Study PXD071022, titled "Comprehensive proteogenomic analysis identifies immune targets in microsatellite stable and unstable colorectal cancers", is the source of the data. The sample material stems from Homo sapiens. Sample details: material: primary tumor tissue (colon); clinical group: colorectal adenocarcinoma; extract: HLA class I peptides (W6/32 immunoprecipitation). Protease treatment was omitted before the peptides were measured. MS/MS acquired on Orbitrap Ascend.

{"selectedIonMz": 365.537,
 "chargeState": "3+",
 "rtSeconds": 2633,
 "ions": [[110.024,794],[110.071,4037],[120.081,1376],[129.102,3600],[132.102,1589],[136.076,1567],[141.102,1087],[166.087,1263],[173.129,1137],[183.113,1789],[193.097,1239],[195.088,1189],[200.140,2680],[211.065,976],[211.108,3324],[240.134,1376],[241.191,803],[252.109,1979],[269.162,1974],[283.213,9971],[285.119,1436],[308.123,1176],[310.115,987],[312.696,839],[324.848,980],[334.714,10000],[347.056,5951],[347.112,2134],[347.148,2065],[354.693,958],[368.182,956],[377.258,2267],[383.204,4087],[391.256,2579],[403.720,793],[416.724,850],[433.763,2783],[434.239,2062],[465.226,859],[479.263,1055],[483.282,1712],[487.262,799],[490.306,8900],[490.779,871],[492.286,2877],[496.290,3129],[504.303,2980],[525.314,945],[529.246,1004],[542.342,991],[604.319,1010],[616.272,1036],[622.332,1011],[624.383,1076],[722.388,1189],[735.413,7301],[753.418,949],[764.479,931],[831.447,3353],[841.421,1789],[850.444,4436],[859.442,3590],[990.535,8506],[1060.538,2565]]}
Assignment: NLNEKINHL - secure, 99%
Mods: none; Formula: C47H79N15O15; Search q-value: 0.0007; Source protein: Double-strand-break repair protein rad21 homolog (RAD21, O60216); Neutral mass: 1093.589 Da; Order not fixed by the main ion series: N3-E4
Ions assigned: H immonium at 110.071; y1 at 132.102; a2 at 200.140; b2-17 at 211.108; y4-17(2+) at 240.134; y2 at 269.162; y5(2+) at 312.696; y3 at 383.204; y7(2+) at 434.239; y4-17 at 479.263; y8(2+) at 490.779; y4 at 496.290; y5 at 624.383; y6-18 at 735.413; y7-17 at 850.444